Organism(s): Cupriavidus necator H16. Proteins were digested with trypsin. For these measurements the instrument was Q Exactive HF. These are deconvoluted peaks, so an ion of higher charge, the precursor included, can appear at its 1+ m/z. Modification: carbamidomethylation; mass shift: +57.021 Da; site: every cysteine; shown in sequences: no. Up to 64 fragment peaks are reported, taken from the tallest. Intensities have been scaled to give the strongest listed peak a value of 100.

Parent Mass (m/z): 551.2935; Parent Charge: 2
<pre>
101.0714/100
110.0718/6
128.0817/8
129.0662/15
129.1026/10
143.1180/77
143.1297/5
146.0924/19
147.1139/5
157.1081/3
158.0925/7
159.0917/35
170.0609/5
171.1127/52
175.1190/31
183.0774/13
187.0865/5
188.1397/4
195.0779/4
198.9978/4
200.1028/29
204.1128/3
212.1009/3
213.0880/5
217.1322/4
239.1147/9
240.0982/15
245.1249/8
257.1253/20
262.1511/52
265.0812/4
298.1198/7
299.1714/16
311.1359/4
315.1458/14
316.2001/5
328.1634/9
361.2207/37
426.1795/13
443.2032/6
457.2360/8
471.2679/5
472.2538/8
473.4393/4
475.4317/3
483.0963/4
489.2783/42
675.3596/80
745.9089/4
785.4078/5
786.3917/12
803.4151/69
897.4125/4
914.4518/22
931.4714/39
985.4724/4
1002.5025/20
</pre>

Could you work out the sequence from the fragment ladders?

With m/z 551.2935 and charge 2+, the precursor has a neutral mass of 1100.572 Da.

From the C-terminus, the y series, with water plus one proton (19.018) as its origin:
y1 175.1190: +156.1012 = R
y2 262.1511: +87.0321 = S
y3 361.2207: +99.0696 = V
y4 489.2783: +128.0576 = Q
y5 675.3596: +186.0813 = W
y6 803.4151: +128.0555 = Q
y7 931.4714: +128.0563 = Q
y8 1002.5025: +71.0311 = A
From: last y ion; to: whole peptide (MH+); difference: 99.08 = V

For the b series, read from the N-terminus and start from a proton (1.007):
b2 171.1127: +170.1054 = tentatively A + V, or G + L/I, order unknown
b3 299.1714: +128.0587 = Q

Matched to VAQQWQVSR, 1100.573 Da calc.

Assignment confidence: 99%
Fragment annotation: 101.07: immonium Q | 143.12: a2 | 157.11: y1-H2O | 158.09: y1-NH3 | 159.09: immonium W | 171.11: b2 | 175.12: y1 | 200.10: int. AQ | 245.12: y2-NH3 | 257.13: int. QQ | 262.15: y2 | 299.17: b3 | 315.15: int. QW | 328.16: int. AQQ | 361.22: y3 | 443.20: int. QQW | 457.24: y7-H2O^2 | 471.27: y4-H2O | 472.25: y4-NH3 | 489.28: y4 | 675.36: y5 | 785.41: y6-H2O | 786.39: y6-NH3 | 803.42: y6 | 914.45: y7-NH3 | 931.47: y7 | 1002.50: y8